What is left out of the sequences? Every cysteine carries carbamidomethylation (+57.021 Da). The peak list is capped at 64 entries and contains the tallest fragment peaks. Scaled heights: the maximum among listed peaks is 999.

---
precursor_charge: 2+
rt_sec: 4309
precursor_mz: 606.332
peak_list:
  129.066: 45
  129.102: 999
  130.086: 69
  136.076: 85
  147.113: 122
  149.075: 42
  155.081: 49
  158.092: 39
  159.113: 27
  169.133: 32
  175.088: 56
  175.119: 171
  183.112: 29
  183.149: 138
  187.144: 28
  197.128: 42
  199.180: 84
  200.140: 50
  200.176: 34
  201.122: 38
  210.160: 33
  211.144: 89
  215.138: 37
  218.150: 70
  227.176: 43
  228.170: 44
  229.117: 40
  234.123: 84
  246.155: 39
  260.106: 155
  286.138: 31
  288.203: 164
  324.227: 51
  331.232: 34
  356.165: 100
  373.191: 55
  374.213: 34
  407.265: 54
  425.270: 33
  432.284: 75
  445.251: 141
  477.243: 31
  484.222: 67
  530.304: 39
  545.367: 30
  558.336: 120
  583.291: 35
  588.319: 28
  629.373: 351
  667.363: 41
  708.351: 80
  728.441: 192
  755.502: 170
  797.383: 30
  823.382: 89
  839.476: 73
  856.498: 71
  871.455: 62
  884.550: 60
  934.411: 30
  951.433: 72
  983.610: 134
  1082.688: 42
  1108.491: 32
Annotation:
  629.373 y6
  728.441 y7
  175.119 y1
  445.251 y4
  558.336 y5
  356.165 b3
  839.476 y8-NH3
  856.498 y8
  484.222 b4
  373.191 internal IMQ
  197.128 a2
  246.155 y2
  158.092 y1-NH3
  583.291 b5
  374.213 y3
Possible sequences:
1. [-18.0106]-EIMQVALAQAR (likely)

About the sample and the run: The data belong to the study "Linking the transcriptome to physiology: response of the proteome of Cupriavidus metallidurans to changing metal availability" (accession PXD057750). Organism: Cupriavidus metallidurans CH34. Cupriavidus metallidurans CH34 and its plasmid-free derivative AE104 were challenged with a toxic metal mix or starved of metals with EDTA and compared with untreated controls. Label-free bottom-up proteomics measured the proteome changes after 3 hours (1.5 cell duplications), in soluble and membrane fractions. Conditions of this sample: medium: Tris-buffered mineral salt medium with sodium gluconate. Digest: trypsin. The fragmentation method was HCD, and the measurements were made on Orbitrap Exploris 480.